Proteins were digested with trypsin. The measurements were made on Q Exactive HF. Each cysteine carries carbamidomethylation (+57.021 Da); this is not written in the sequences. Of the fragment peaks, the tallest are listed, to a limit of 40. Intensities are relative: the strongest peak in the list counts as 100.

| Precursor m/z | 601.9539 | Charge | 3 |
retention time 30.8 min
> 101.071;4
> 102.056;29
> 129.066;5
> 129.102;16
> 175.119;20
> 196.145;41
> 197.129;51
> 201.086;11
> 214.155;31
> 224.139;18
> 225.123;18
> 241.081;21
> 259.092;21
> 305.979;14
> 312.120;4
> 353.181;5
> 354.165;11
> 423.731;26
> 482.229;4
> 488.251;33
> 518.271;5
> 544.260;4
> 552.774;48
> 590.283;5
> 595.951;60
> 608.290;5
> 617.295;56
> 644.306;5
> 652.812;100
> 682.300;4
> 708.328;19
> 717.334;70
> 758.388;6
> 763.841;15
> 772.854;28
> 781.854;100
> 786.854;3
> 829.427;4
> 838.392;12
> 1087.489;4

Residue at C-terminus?
That is arginine (R).

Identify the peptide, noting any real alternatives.
QLEEAEEEATRANASR
Confidence: very strong

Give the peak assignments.
175.119 [y1], 518.271 [y5], 423.731 [y8^2], 488.251 [y9^2], 552.774 [y10^2], 617.295 [y11^2], 652.812 [y12^2], 717.334 [y13^2], 781.854 [y14^2], 838.392 [y15^2], 758.388 [y7-NH3], 829.427 [y8-NH3], 544.260 [y10-NH3^2], 608.290 [y11-H2O^2], 644.306 [y12-NH3^2], 708.328 [y13-H2O^2], 772.854 [y14-H2O^2], 224.139 [b2-H2O], 225.123 [b2-NH3], 353.181 [b3-H2O], 354.165 [b3-NH3], 482.229 [b4-H2O], 682.300 [b6-H2O], 101.071 [a1], 214.155 [a2], 595.951 [parent-H2O^3], 201.086 [internal EA], 241.081 [internal EE-H2O], 259.092 [internal EE], 102.056 [imm E]

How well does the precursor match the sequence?
The calculated m/z equals 601.9538; accordingly, the error equals +0.2 ppm.

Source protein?
Myosin-10 (MYH10, P35580), residues 1885 to 1900.